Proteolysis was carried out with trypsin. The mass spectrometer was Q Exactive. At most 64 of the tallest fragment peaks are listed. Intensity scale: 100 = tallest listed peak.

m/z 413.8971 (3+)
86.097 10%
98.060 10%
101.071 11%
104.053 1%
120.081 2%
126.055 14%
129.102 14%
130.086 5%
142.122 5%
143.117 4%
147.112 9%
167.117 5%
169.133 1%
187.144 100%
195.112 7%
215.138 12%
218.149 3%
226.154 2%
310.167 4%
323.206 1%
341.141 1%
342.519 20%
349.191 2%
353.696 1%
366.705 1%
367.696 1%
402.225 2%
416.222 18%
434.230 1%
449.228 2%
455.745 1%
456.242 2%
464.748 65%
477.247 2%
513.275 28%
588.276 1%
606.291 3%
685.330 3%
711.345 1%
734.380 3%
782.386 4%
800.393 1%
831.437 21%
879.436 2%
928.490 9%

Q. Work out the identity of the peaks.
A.
86.10: immonium L/I
101.07: immonium Q
104.05: immonium M
129.10: y1-H2O
130.09: y1-NH3
147.11: y1
167.12: PP-CO internal
187.14: a2
195.11: PP internal
215.14: b2
218.15: y2
226.15: PK internal
310.17: y8 3+
323.21: PPK internal
342.52: y9 3+
349.19: y3
367.70: y6 2+
416.22: y7 2+
455.75: y8-H2O 2+
464.75: y8 2+
477.25: y4
513.28: y9 2+
588.28: y5-H2O
606.29: y5
685.33: PKEQMA internal
711.35: PPKEQM internal
734.38: y6
831.44: y7
928.49: y8

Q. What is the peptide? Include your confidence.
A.
  TIPPPKEQMAK | confident